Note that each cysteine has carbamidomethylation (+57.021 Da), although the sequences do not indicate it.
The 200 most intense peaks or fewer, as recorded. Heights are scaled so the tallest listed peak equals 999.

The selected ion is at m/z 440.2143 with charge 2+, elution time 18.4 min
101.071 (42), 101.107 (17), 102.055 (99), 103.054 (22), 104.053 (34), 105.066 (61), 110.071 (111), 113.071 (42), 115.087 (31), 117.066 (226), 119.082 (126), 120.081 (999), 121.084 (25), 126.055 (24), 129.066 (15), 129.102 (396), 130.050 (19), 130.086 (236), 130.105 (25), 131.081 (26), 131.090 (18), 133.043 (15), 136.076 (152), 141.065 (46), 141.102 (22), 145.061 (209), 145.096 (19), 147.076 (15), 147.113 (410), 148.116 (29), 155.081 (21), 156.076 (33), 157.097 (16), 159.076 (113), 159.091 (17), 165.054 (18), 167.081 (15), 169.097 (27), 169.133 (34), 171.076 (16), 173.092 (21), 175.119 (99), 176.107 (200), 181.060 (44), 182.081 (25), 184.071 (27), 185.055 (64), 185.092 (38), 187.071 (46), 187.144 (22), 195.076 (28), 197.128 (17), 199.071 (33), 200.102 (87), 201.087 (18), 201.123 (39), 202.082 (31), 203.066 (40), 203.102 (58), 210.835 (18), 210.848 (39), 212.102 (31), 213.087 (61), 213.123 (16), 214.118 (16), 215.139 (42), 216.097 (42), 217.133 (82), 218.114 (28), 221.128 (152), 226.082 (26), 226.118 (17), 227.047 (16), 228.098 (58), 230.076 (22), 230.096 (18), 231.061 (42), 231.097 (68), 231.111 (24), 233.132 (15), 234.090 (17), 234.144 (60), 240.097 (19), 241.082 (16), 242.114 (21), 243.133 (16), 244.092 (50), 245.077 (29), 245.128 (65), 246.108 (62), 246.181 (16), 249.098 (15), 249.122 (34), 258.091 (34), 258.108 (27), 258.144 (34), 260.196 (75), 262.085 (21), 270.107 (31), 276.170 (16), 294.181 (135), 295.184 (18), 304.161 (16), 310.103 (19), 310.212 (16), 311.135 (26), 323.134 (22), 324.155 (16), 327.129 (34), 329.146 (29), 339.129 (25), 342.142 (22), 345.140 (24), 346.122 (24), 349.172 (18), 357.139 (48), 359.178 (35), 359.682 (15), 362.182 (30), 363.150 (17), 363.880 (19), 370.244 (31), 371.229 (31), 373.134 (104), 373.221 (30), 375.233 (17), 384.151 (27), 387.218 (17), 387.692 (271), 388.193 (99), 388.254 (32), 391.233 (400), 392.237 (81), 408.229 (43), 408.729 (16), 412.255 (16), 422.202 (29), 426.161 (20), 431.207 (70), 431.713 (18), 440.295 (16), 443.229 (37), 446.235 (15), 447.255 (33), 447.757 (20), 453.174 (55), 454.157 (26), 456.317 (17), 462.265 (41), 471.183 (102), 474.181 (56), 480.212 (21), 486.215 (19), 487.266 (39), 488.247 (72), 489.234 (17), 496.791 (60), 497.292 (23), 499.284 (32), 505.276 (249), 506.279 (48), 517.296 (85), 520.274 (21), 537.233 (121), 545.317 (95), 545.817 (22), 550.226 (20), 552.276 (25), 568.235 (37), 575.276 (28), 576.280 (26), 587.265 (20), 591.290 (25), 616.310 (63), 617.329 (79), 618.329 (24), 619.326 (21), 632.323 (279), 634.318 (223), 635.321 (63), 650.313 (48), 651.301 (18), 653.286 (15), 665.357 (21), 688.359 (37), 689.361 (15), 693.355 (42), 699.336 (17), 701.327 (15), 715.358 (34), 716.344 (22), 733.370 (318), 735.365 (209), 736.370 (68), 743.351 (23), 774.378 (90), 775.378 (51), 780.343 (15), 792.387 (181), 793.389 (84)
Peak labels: 120.081 Imm-F; 147.113 y1; 391.233 y3; 129.102 y1-H2O; 387.692 y7-H2O(2+); 505.276 y4; 130.086 y1-NH3; 117.066 a2; 634.318 y5; 735.365 y6; 145.061 b2; 792.387 y7; 294.181 y2; 159.076 internal-GT; 471.183 b5-H2O; 102.055 Imm-E; 388.193 y7-H2O(2+)+i; 774.378 y7-H2O; 793.389 y7+i; 217.133 internal-PF-CO; 392.237 y3+i; 488.247 y4-NH3; 431.207 parent-H2O(2+); 736.370 y6+i; 231.097 internal-TE; 245.128 internal-PF; 616.310 y5-H2O; 635.321 y5+i; 246.108 b3; 213.087 internal-TE-H2O; 228.098 b3-H2O; 203.102 internal-TE-CO; 775.378 y7-H2O+i; 244.092 internal-EN; 506.279 y4+i; 357.139 b4-H2O; 141.065 internal-GT-H2O; 216.097 internal-EN-CO; 487.266 y4-H2O; 568.235 b6-H2O; 359.178 y6-H2O(2+); 327.129 internal-TEN-H2O; 212.102 internal-NP; 373.221 y3-H2O; 148.116 y1+i; 218.114 a3; 131.081 internal-GT-CO; 226.082 internal-EN-H2O; 130.105 y1-H2O+i; 121.084 Imm-F+i; 345.140 internal-TEN; 131.090 y1-NH3+i; 431.713 parent-H2O(2+)+i; 295.184 y2+i; 101.107 Imm-K; 276.170 y2-H2O; 359.682 y6-H2O(2+)+i
Proposed sequence: SGTENPFK
Posterior probability: 99%
Modified residues: none
Theoretical neutral mass: 878.4134 Da
Share of listed intensity explained: 54%
Protein match: Reticulon-like protein (LOC116292711, A0A6P8HLT4)
Observed mass: 878.414 Da
Residues whose order the peaks leave open: none

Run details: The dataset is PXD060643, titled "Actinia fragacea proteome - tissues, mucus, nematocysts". Sample organism: Actinia fragacea. Conditions of this sample: extract: SDT buffer protein extract, trypsin digest. Digest: trypsin. The mass spectrometer used for acquisition was Q Exactive HF.